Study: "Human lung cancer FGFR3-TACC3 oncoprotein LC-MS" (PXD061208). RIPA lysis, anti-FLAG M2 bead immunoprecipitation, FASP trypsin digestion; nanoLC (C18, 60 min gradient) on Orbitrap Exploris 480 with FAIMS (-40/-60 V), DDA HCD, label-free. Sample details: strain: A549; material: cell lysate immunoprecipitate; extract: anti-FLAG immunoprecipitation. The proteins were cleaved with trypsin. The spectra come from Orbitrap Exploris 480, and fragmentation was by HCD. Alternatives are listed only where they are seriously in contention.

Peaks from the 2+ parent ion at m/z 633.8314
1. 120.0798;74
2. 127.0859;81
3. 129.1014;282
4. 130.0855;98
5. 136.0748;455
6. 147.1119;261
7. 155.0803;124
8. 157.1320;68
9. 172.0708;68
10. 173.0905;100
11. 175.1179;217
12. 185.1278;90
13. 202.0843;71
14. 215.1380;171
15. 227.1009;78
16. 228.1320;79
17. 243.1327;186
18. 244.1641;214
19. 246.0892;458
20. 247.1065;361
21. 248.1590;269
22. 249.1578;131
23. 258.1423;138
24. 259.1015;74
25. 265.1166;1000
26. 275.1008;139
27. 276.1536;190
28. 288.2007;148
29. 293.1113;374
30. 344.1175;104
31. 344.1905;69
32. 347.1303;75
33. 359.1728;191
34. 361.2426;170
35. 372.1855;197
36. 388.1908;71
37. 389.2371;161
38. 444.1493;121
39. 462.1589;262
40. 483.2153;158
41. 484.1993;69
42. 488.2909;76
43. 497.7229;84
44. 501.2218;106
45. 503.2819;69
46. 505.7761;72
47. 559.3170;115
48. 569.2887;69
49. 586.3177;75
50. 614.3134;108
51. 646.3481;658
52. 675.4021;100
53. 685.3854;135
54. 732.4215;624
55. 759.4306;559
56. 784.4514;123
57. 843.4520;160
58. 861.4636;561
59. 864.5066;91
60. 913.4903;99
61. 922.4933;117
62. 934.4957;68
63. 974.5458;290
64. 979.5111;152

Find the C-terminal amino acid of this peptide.
K (lysine).

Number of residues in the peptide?
11 residues.

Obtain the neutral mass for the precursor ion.
From (m/z − 1.00728) × 2 we get 1265.648 Da.

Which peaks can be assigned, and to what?
147.1119 -> y1 +K; 248.1590 -> y2 +T; 361.2426 -> y3 +I; 675.4021 -> y6 +SNL; 732.4215 -> y7 +G; 861.4636 -> y8 +E; 974.5458 -> y9 +L; 293.1113 -> b2 +EY; 129.1014 -> y1-H2O; 130.0855 -> y1-NH3; 843.4520 -> y8-H2O; 275.1008 -> b2-H2O; 265.1166 -> a2; 259.1015 -> internal GSN; 372.1855 -> internal GSNL; 136.0748 -> imm Y

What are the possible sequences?
EYLEGSNLITK
Chance of being right: 99%
Alternatives: n/a

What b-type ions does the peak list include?
b2.